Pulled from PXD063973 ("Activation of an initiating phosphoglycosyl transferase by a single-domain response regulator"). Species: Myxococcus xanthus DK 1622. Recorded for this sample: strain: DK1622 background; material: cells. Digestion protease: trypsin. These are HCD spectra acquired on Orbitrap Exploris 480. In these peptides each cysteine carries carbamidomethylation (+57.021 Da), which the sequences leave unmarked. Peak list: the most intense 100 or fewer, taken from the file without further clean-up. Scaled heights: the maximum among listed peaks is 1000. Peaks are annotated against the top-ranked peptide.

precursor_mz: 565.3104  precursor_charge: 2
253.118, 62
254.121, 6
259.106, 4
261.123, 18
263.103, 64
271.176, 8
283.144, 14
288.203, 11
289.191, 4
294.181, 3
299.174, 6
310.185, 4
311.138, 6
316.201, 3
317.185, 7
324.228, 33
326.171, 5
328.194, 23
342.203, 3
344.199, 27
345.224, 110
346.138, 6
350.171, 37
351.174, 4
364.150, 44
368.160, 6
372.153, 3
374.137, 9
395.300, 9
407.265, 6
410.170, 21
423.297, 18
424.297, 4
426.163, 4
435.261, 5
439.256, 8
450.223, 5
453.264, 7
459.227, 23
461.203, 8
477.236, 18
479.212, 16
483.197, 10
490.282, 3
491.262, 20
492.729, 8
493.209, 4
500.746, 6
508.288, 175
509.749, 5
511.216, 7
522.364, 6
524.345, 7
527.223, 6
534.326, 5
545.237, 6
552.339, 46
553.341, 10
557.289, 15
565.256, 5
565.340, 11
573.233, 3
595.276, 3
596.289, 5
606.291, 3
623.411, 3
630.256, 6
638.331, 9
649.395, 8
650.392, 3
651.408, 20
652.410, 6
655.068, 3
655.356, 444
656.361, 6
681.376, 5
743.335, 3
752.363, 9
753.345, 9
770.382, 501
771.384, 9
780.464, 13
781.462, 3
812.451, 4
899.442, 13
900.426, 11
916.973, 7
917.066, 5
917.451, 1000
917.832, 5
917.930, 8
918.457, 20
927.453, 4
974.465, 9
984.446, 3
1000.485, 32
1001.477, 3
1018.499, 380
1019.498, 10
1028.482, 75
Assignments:
mz,ion
253.12,y2 +YA
350.17,y3 +P
479.21,y4 +E
326.17,b3 +VEP
439.26,b4 +L
552.34,b5 +L
651.41,b6 +V
461.20,y4-H2O
534.33,b5-H2O
524.35,a5
623.41,a6
254.12,y2 isotope
351.17,y3 isotope
553.34,b5 isotope
652.41,b6 isotope
Shortlist:
1) VEPLLVEPYA (85%)
Bond coverage: 6 of 9 | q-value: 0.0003 | Species: Myxococcus xanthus | Measured neutral mass: 1128.606 Da | Specificity: one end was not made by the enzyme | Residues the ladder does not order: V1-P3, Y9-A10